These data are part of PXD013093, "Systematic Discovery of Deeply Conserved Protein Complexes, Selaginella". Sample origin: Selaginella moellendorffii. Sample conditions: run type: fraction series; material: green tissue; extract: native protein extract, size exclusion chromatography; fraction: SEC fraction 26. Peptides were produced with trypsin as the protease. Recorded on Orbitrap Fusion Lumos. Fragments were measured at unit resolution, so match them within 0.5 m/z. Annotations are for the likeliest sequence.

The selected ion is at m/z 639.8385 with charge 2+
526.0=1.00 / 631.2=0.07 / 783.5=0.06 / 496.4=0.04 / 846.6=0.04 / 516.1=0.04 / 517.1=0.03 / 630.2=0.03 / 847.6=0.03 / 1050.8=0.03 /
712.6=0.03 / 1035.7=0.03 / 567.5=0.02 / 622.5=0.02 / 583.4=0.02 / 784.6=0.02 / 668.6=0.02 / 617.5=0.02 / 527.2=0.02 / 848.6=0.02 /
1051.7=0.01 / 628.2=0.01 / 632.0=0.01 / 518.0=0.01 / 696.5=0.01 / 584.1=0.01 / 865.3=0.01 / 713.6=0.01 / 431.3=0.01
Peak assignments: 712.6 -> y7; 783.5 -> y8 +A; 1050.8 -> y11 +PGL; 526.0 -> y11(2+); 496.4 -> b5; 567.5 -> b6 +A; 696.5 -> b7 +E; 1035.7 -> b11; 631.2 -> parent-18(2+); 713.6 -> y7 13C; 784.6 -> y8 13C; 1051.7 -> y11 13C
Call: LDPGLAENGPAPK
Certainty: 90%
Close rivals: none close
Mods: none
Molecular formula: C56H91N15O19
Precursor error: +0.7 ppm
Matched intensity: 78%
Precursor neutral mass: 1277.662 Da